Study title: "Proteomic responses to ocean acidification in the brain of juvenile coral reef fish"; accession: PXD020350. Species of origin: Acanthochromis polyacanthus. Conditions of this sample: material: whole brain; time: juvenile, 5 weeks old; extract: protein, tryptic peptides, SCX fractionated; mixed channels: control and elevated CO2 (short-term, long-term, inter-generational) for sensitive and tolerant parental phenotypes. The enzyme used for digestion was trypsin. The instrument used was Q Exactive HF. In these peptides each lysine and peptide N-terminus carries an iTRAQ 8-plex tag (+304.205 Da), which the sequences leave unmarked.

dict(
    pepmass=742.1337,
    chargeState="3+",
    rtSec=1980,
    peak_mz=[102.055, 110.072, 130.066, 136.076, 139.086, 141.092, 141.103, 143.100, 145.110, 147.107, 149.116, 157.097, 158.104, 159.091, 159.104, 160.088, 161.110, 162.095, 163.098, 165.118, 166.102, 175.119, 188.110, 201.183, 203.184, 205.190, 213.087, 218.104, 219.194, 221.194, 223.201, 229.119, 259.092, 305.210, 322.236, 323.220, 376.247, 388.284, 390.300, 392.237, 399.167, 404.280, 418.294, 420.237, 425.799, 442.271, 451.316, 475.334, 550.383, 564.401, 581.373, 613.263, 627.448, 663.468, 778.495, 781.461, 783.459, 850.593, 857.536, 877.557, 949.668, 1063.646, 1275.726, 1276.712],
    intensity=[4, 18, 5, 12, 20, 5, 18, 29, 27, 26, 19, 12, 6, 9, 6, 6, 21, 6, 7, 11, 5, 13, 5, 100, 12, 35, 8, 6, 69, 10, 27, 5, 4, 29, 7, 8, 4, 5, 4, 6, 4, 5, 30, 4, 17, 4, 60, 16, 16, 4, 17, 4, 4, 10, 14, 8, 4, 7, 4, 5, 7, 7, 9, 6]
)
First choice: LKVPDWVDLVK
How sure: 99%
Lower-ranked matches: n/a
PTMs: only the fixed ones
Formula: C84[13C]21H174N23[15N]3O25
Calculated monoisotopic mass: 2223.3759 Da
Precursor error: +1.5 ppm
Backbone bonds with an ion: 9 of 10
Precursor neutral mass: 2223.379 Da
Fragment matches:
159.091  Imm-W
305.210  tag ion
390.300  a1
399.167  int(PDW)
418.294  b1
425.799  b2^2
451.316  y1
475.334  b3^2
550.383  y2
581.373  b5^2
613.263  int(PDWVD)
663.468  y3
778.495  y4
781.461  b8^2
850.593  b2
877.557  y5
949.668  b3
1063.646  y6
1275.726  y8